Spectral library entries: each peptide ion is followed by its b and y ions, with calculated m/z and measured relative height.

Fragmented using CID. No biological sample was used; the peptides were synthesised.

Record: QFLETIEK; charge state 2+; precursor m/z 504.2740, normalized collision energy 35
147.113	3	y(1)
245.647	2	y(4)²⁺
276.155	17	y(2)
389.218	17	b(3)
440.245	1	y(7)²⁺
490.287	100	y(4)
619.309	60	b(5)
732.393	36	b(6)
861.435	2	b(7)
879.482	2	y(7)

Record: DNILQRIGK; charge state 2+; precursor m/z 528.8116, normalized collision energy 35
204.134	8	y(2)
230.077	54	b(2)
301.193	3	y(5)²⁺
317.218	9	y(3)
343.161	32	b(3)
357.735	9	y(6)²⁺
370.706	2	b(6)²⁺
414.277	27	y(7)²⁺
427.248	2	b(7)²⁺
456.245	11	b(4)
471.298	76	y(8)²⁺
473.319	32	y(4)
584.304	11	b(5)
601.378	61	y(5)
714.462	100	y(6)
740.405	14	b(6)
827.546	13	y(7)
853.489	20	b(7)
910.510	12	b(8)

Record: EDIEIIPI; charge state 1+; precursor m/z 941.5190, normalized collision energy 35
358.161	2	b(3)
487.203	2	b(4)
584.365	4	y(5)
600.288	20	b(5)
697.449	4	y(6)
713.372	100	b(6)
810.424	5	b(7)

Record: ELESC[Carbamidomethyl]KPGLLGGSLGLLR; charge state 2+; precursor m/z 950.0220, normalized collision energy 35
458.309	3	y(4)
459.209	2	b(4)
571.393	2	y(5)
576.859	1	y(12)²⁺
619.239	4	b(5)
640.906	3	y(13)²⁺
658.425	2	y(6)
715.446	3	y(7)
720.921	2	y(14)²⁺
747.334	2	b(6)
764.437	19	y(15)²⁺
772.468	17	y(8)
828.959	7	y(16)²⁺
844.387	2	b(7)
885.552	21	y(9)
998.636	3	y(10)
1014.492	2	b(9)
1055.657	6	y(11)
1127.577	3	b(10)
1152.710	100	y(12)
1184.598	1	b(11)
1280.805	7	y(13)
1440.836	2	y(14)
1441.736	2	b(14)
1527.868	1	y(15)
1724.925	2	b(17)

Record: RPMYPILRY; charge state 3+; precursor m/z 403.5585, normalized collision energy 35
182.081	4	y(1)
226.137	3	y(3)²⁺
254.161	17	b(2)
274.636	7	b(4)²⁺
323.163	64	b(5)²⁺
331.205	100	y(5)²⁺
338.182	8	y(2)
379.705	27	b(6)²⁺
385.202	28	b(3)
412.737	6	y(6)²⁺
436.247	5	b(7)²⁺
451.266	81	y(3)
478.257	16	y(7)²⁺
514.297	7	b(8)²⁺
548.265	70	b(4)
564.350	17	y(4)
645.318	2	b(5)
661.403	33	y(5)
758.402	2	b(6)

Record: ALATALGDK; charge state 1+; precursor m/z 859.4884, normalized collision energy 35
256.166	4	b(3)
262.140	4	y(2)
319.161	41	y(3)
357.213	22	b(4)
428.250	52	b(5)
432.245	100	y(4)
503.282	69	y(5)
541.334	35	b(6)
598.356	13	b(7)
604.330	84	y(6)
675.367	84	y(7)
713.383	47	b(8)
788.451	7	y(8)